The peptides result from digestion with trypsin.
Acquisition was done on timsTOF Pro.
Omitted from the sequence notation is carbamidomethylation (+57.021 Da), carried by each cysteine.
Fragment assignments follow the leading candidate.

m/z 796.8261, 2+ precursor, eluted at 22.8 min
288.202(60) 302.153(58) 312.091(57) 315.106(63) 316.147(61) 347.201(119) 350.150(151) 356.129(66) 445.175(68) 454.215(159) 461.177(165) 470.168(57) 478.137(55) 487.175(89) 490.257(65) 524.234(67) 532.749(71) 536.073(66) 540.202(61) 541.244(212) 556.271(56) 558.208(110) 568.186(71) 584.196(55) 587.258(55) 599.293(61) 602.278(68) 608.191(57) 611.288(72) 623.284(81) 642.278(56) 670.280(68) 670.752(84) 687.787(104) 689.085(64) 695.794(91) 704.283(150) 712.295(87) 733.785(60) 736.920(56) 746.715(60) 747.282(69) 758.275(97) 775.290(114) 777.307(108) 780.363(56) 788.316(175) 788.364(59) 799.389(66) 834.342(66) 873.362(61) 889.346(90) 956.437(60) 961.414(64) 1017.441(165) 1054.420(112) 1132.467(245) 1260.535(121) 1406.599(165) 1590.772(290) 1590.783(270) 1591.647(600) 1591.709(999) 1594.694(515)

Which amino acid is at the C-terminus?
It is lysine (K).

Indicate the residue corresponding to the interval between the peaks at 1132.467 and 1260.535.
The step is 128.068; glutamine (Q) has residue mass 128.059 and matches it.

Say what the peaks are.
454.215 [y(3)+ +CFK], 541.244 [y(4)+ +S], 1017.441 [y(8)+], 1132.467 [y(9)+ +D], 1260.535 [y(10)+ +Q], 687.787 [y(11)++ +N], 461.177 [b(4)+], 775.290 [b(7)+ +DQA], 889.346 [b(8)+ +N], 558.208 [b(5)-H2O+], 758.275 [b(7)-NH3+], 788.316 [parent-NH3++]

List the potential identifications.
MSNQDQANYSCFK
Confidence in the match: high
Other contenders: none found

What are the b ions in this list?
b4, b7 and b8.

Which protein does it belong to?
Delta 3,5-delta2,4-dienoyl-CoA isomerase (CCNA_00358, A0A0H3C541), residues 1 to 13.